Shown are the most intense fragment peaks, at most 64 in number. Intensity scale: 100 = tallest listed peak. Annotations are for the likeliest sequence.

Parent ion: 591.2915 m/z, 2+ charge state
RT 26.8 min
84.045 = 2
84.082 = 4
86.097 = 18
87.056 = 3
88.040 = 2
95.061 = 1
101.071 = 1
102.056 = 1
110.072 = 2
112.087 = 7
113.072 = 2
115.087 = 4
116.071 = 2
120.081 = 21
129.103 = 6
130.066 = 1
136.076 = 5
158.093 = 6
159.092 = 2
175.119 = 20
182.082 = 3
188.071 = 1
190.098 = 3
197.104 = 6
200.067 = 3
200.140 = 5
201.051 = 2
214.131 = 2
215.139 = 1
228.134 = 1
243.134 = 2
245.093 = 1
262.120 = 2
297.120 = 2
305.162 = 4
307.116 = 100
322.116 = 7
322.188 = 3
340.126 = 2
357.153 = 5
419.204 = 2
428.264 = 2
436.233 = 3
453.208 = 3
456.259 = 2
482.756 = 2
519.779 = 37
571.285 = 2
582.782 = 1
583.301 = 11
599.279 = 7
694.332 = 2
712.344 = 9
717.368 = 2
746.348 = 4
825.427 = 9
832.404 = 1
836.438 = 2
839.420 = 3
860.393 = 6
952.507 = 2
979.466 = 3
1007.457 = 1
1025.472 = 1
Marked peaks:
* 84.045 = Imm-E-H2O
* 86.097 = Imm-L/I
* 87.056 = Imm-N
* 88.040 = Imm-D
* 102.056 = Imm-E
* 112.087 = Imm-R-NH3
* 120.081 = Imm-F
* 158.093 = y1-NH3+
* 175.119 = y1+
* 201.051 = b2+
* 214.131 = int GR
* 215.139 = int LE-CO
* 243.134 = int LE
* 262.120 = int FN
* 305.162 = y2-NH3+
* 322.188 = y2+
* 340.126 = b3-NH3+
* 357.153 = b3+
* 419.204 = y3-NH3+
* 436.233 = y3+
* 453.208 = b4-NH3+
* 456.259 = int GRLE
* 482.756 = y7-NH3++
* 519.779 = y8++
* 571.285 = a5+
* 582.782 = parent-NH3++
* 583.301 = y4+
* 599.279 = b5+
* 694.332 = y5-H2O+
* 712.344 = y5+
* 746.348 = b6+
* 825.427 = y6+
* 860.393 = b7+
* 979.466 = a8+
* 1007.457 = b8+
Proposed peptide: (fo)-DGRLEFNFR
Confidence: 85%
Runners-up: none
Mods: formylation on the N-terminus; Molecular formula: C52H76N16O16; Theoretical neutral mass: 1180.5625 Da; Precursor mass error: +5.0 ppm; Protein: Putative Vitamin B12 transporter BtuB (NITMOv2_1830, A0A0K2GBC1); Neutral mass: 1180.568 Da

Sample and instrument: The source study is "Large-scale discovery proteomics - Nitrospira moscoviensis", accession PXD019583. The sample comes from Nitrospira moscoviensis. Conditions of this sample: strain: M-1; genome: NZ_CP011801.1; material: cells; medium: NOB mineral salts medium with nitrite; setting: membrane bioreactor, steady state; extract: membrane protein fraction (DDM solubilised). Digest: trypsin. Tandem mass spectra were obtained on Q Exactive.